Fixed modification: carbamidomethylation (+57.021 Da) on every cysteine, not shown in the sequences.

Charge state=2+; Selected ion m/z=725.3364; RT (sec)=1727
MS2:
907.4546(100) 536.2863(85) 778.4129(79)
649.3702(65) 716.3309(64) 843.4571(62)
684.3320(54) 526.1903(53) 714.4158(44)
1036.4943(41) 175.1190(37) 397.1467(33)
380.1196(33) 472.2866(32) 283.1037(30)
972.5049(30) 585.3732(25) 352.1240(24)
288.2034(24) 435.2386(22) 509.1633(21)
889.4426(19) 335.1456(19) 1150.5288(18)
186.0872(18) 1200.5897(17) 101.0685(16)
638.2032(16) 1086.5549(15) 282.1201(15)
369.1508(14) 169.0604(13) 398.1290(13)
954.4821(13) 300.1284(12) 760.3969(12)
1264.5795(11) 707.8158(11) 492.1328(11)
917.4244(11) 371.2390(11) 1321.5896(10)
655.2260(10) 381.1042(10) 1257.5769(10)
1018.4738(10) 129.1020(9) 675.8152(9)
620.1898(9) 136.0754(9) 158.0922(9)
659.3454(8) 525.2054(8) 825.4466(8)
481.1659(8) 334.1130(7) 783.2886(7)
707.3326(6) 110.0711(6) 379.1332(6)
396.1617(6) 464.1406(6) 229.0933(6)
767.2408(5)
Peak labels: 175.1190 (y1 +R); 288.2034 (y2 +L); 435.2386 (y3 +M[Oxidation]); 536.2863 (y4 +T); 649.3702 (y5 +I); 778.4129 (y6 +E); 907.4546 (y7 +E); 1036.4943 (y8 +E); 1264.5795 (y10 +NN); 186.0872 (b2 +QG); 300.1284 (b3 +N); 371.2390 (y3-CH4SO); 472.2866 (y4-CH4SO); 585.3732 (y5-CH4SO); 714.4158 (y6-CH4SO); 760.3969 (y6-H2O); 843.4571 (y7-CH4SO); 889.4426 (y7-H2O); 972.5049 (y8-CH4SO); 1200.5897 (y10-CH4SO); 169.0604 (b2-NH3); 282.1201 (b3-H2O); 283.1037 (b3-NH3); 396.1617 (b4-H2O); 397.1467 (b4-NH3); 525.2054 (b5-H2O); 526.1903 (b5-NH3); 655.2260 (b6-NH3); 783.2886 (b7-H2O); 158.0922 (a2); 716.3309 (parent-H2O++); 229.0933 (NN internal)
First choice: QGNNEEEITM[Oxidation]LR
Match confidence: high
Formula: C57H96N18O24S
Calculated mass: 1448.6566 Da
Explained intensity: 70%
Cleavages seen: 10 of 11
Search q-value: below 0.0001
Protein match: Eukaryotic translation initiation factor 3 subunit L (SMACR_00095, A0A8S8ZTP2)
Residues: 129-140
Species: Sordaria macrospora
Measured neutral mass: 1448.658 Da
Residues the ladder does not order: Q1-G2

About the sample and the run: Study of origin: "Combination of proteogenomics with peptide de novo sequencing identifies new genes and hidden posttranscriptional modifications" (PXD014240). Sample origin: Sordaria macrospora. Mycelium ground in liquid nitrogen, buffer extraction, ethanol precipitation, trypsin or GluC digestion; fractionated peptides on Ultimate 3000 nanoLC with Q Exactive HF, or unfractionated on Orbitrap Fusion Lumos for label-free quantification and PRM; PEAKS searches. Experimental condition: strain: R19027 (wild type); genotype: wild type; genome: PRJNA391581; material: mycelium; time: 7 days; medium: BMM liquid medium; method: trypsin digestion, pH 8. The digesting enzyme was trypsin.